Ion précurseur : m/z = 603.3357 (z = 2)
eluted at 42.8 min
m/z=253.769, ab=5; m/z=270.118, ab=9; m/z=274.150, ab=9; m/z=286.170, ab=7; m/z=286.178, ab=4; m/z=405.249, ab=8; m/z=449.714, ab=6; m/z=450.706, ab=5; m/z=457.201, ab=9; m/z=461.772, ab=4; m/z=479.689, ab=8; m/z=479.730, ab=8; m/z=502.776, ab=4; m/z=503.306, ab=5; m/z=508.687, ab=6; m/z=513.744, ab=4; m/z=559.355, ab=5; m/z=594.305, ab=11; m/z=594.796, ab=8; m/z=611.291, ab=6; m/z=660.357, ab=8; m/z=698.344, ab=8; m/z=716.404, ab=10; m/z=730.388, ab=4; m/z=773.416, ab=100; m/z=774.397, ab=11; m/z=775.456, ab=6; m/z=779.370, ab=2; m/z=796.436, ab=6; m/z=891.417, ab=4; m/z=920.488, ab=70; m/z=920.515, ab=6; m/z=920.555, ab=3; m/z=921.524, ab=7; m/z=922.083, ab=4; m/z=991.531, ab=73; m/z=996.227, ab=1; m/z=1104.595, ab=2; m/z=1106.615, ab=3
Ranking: {"TLAFGIPIMDK": "98%"}
Elemental formula: C56H92N12O15S | Precursor error: +3.5 ppm | Matched intensity: 56% | Bonds covered: 5 of 10 | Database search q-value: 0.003 | Precursor neutral mass: 1204.657 Da
Marked peaks: 286.178 b3, 716.404 y6, 773.416 y7, 920.488 y8, 991.531 y9, 1104.595 y10

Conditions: Material from Nicotiana benthamiana was analysed. The sample: material: leaf; treatment: TurboID-EYFP-p14 (bait); extract: streptavidin enrichment of biotinylated proteins; dose: 200 µM biotin; time: 40 h post-infiltration plus 6 h biotin; method: timsTOF Pro 2, DDA. Proteolysis: trypsin.